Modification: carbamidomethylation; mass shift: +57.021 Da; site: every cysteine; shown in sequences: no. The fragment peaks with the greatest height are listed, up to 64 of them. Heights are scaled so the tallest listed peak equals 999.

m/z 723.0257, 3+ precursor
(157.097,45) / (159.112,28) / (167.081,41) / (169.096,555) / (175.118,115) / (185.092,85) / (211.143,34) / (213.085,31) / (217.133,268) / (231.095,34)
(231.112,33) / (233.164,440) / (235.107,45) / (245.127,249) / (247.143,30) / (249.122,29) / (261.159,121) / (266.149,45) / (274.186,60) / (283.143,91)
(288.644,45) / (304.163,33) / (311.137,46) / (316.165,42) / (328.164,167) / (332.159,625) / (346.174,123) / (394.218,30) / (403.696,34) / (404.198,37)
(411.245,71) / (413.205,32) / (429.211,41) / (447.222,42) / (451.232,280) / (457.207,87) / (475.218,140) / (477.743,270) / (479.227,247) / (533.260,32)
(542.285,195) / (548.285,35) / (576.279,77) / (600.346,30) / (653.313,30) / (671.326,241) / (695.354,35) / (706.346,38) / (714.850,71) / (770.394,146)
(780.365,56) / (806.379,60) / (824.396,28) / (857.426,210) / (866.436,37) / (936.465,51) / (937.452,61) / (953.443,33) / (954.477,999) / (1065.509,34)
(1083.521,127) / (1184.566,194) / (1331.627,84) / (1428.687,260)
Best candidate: FLPAYFPFTEPSVEMHVR
Confidence in the match: almost certain
Chemical formula: C104H147N23O26S | Calculated mass: 2166.0608 Da | Cleavages seen: 13 of 17 | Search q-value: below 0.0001 | From protein: Phenylalanine--tRNA ligase alpha subunit (pheS, A0A0K2G826) | Residues: 437-454 | Species: Nitrospira moscoviensis | Observed mass: 2166.055 Da
Ion assignments: 157.097 internal PS-28, 167.081 internal PS-18, 169.096 internal PA, 175.118 y1, 185.092 internal PS, 211.143 internal LP, 213.085 internal TE-18, 217.133 internal FP-28, 231.095 internal TE, 231.112 internal FT-18, 233.164 a2, 235.107 internal AY, 245.127 internal FP, 249.122 internal FT, 261.159 b2, 274.186 y2, 283.143 internal YF-28, 311.137 internal YF, 328.164 internal PFT-18, 332.159 internal PAY, 346.174 internal PFT, 394.218 y3-17, 411.245 y3, 413.205 internal EPSV, 475.218 internal PFTE, 477.743 y8^2+, 479.227 internal PAYF, 533.260 y9-18^2+, 542.285 y4, 576.279 internal PAYFP, 653.313 y5-18, 671.326 y5, 714.850 y12^2+, 770.394 y6, 857.426 y7, 936.465 y8-18, 937.452 y8-17, 954.477 y8, 1065.509 y9-18, 1083.521 y9, 1184.566 y10, 1331.627 y11, 1428.687 y12

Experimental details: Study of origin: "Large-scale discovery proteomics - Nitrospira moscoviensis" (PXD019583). The sample was prepared from Nitrospira moscoviensis. Sample conditions: run type: fraction series; strain: M-1; genome: NZ_CP011801.1; material: cells; medium: NOB mineral salts medium with nitrite; setting: membrane bioreactor, steady state; extract: soluble protein fraction, high pH reversed-phase fractionated; fraction: high pH fraction 8. The peptides come from proteins digested with trypsin. Instrument | Q Exactive.